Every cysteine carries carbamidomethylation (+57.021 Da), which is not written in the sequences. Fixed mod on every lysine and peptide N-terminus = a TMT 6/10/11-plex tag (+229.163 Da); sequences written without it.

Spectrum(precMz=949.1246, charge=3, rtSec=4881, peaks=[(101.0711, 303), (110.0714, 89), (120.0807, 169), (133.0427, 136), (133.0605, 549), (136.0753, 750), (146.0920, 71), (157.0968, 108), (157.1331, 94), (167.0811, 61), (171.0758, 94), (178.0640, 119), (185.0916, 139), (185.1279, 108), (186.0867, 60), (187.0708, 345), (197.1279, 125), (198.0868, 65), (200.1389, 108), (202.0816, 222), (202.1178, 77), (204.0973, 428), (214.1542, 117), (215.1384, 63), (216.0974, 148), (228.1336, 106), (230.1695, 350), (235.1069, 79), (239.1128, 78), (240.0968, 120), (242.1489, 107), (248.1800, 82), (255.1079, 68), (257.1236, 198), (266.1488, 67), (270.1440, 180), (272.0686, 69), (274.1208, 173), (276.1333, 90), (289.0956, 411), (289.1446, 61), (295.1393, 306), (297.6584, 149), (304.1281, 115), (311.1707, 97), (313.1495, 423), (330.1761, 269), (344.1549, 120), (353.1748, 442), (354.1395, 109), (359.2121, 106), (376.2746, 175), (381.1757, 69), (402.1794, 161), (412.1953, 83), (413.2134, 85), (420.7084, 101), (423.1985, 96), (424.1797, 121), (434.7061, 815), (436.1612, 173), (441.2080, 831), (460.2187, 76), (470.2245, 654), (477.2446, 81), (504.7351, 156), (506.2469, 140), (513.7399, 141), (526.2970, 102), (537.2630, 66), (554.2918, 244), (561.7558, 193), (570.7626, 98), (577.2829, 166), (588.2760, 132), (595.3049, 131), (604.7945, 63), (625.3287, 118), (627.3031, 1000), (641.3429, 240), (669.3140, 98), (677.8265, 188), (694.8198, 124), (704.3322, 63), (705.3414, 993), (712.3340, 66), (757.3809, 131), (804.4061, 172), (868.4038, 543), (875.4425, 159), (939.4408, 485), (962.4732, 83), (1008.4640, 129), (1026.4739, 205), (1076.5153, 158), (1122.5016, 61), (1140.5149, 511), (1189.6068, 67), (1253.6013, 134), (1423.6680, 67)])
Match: EM[Oxidation]AQYASNITSVLCQFPSQQIAN
Est. probability: 99%
Mods: oxidation on M2
Calculated monoisotopic mass: 2844.3625 Da
Error: -3.7 ppm
Backbone bonds with an ion: 12 of 22
Protein match: Acetyl-CoA carboxylase 1 (Acaca, Q5SWU9)
Protein's organism: Mus musculus
Measured neutral mass: 2844.352 Da
Cleavage: one end was not made by the enzyme
Annotated peaks: 101.0711 = immonium Q | 120.0807 = immonium F | 133.0427 = immonium C(cam) | 133.0605 = y1 | 136.0753 = immonium Y | 186.0867 = y2-H2O | 187.0708 = y2-NH3 | 204.0973 = y2 | 230.1695 = cleaved tag | 295.1393 = internal PSQ-H2O | 313.1495 = internal PSQ | 344.1549 = internal SQQ | 359.2121 = b1 | 402.1794 = internal LCQ | 436.1612 = internal CQF | 441.2080 = internal PSQQ | 460.2187 = internal SVLC | 506.2469 = b2 | 554.2918 = internal PSQQI | 577.2829 = b3 | 625.3287 = internal PSQQIA | 641.3429 = b4-CH4SO | 705.3414 = b4 | 757.3809 = y7 | 804.4061 = b5-CH4SO | 868.4038 = b5 | 875.4425 = b6-CH4SO | 939.4408 = b6 | 962.4732 = b7-CH4SO | 1008.4640 = b7-H2O | 1026.4739 = b7 | 1076.5153 = b8-CH4SO | 1122.5016 = b8-H2O | 1140.5149 = b8 | 1189.6068 = b9-CH4SO | 1253.6013 = b9 | 1423.6680 = b11-H2O

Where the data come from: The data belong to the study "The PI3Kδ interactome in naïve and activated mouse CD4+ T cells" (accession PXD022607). Taxon: Mus musculus. Sample conditions: material: CD4+ T cell blasts; extract: streptavidin affinity purification; mixed: p110δ-AviTag vs control pull-down, unstimulated vs TCR-stimulated. For digestion, trypsin was used. Fragmentation was carried out by HCD, with Q Exactive Plus as the instrument.